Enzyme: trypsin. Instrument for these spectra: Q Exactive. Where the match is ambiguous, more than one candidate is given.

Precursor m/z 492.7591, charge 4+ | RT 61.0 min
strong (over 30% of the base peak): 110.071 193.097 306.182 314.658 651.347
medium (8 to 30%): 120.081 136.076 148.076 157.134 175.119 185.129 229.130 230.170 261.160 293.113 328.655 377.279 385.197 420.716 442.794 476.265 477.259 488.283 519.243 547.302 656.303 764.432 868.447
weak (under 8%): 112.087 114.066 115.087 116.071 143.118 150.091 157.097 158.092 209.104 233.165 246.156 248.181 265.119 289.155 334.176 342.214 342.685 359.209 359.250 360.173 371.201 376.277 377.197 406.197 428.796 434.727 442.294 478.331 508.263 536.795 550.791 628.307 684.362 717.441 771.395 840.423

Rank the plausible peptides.
(+229.16)-EC(+57.02)HLALFPSHAVMAR - firm, 99%

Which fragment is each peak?
110.071 (Imm-H), 120.081 (Imm-F), 420.716 (b5++), 175.119 (y1), 547.302 (y5), 328.655 (b3++), 656.303 (b3), 385.197 (b4++), 519.243 (b2), 477.259 (b6++), 868.447 (y8), 261.160 (int(LF)), 476.265 (y4), 185.129 (int(LA)), 230.170 (whole tag), 157.134 (int(LA-CO)), 229.130 (y2-NH3), 342.685 (y6++), 434.727 (y8++), 233.165 (int(LF-CO)), 158.092 (y1-NH3), 377.197 (y3), 246.156 (y2), 771.395 (y7), 684.362 (y6), 628.307 (a3), 209.104 (int(HA)), 359.209 (b1), 508.263 (y9++), 112.087 (Imm-R-NH3), 360.173 (y3-NH3), 840.423 (b5), 550.791 (b7++)

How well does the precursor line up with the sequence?
The error is 0.0 ppm, given a calculated m/z of 492.7591.

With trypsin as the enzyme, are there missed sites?
Zero missed sites.

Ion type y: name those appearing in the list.
y1, y2, y3, y4, y5, y6, y7, y8 and y9.

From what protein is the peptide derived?
Transferrin-like domain-containing protein (LOC477072, A0A8I3SCJ9), residues 263 to 277 (other genes whose proteins hold it: 1).